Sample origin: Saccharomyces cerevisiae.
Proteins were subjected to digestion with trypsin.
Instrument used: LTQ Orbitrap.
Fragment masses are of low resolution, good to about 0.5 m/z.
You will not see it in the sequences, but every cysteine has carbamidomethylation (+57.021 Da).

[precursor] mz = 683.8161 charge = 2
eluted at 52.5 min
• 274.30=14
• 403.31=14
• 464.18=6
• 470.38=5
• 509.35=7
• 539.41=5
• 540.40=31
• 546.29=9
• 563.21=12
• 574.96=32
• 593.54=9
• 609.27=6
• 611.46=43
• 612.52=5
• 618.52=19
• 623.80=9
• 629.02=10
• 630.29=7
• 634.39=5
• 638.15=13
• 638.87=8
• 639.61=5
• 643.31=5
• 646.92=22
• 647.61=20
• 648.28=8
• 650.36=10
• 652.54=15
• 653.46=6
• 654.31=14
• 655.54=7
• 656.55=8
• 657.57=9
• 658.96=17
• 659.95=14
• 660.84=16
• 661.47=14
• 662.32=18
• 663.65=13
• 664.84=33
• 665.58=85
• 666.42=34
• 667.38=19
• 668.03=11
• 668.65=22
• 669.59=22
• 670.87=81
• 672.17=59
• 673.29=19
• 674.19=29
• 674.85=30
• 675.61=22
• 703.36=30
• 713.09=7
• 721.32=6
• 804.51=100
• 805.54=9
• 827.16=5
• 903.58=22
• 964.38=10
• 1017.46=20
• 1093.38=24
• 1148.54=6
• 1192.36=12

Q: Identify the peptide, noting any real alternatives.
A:
#1 MSMNVTYHEVR 99%

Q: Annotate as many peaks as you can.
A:
274.30: y_2
403.31: y_3
464.18: b_4
509.35: y_8++
540.40: y_4
546.29: b_5-NH3
563.21: b_5
574.96: y_9++
618.52: y_10++
674.85: precursor-H2O++
703.36: y_5
804.51: y_6
805.54: y_6 M+1
827.16: b_7
903.58: y_7
964.38: b_8
1017.46: y_8
1093.38: b_9
1148.54: y_9

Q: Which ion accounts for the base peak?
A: The identity of the m/z 804.51 peak is y_6: the last 6 residues (TYHEVR), charge 1+.

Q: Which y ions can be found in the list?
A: y2, y3, y4, y5, y6, y7, y8, y9 and y10.

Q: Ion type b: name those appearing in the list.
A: b4, b5, b7, b8 and b9.

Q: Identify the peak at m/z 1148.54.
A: The peak at m/z 1148.54 is y_9: the last 9 residues (MNVTYHEVR), charge 1+.